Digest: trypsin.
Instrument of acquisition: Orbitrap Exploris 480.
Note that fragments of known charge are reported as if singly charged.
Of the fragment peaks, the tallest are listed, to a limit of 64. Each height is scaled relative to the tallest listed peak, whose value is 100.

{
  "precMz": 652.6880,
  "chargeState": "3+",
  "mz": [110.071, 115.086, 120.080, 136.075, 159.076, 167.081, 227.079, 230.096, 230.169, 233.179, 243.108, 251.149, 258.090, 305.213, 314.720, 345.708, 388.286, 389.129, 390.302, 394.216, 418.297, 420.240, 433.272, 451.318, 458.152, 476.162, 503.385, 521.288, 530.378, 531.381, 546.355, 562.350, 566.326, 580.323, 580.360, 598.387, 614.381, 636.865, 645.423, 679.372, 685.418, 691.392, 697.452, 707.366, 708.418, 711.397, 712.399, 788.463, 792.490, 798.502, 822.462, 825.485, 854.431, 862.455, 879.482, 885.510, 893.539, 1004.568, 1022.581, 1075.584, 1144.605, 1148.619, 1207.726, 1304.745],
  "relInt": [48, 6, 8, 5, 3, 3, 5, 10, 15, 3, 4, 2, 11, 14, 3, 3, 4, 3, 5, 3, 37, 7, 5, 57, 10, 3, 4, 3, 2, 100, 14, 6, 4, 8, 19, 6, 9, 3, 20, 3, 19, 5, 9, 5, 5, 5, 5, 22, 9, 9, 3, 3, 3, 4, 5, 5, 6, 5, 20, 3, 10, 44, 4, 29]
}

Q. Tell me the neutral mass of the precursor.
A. 1955.042 Da, from (m/z − 1.00728) × 3.

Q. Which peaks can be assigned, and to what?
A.
mz,ion
451.318,y(1)
580.360,y(2)
708.418,y(3)
822.462,y(4)
879.482,y(5)
418.297,b(1)
531.381,b(2)
788.463,b(4)
562.350,y(2)-H2O
691.392,y(3)-NH3
345.708,y(3)-H2O^2+
862.455,y(5)-NH3
390.302,a(1)
503.385,a(2)
243.108,int(AGN)
389.129,int(PC(cam)M)
476.162,int(PC(cam)MS)
305.213,cleaved tag

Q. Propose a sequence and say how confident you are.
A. (tmtpro)-LIPC(cam)MSAGNQEK(tmtpro)
Match confidence: 0.99
Other possibilities: -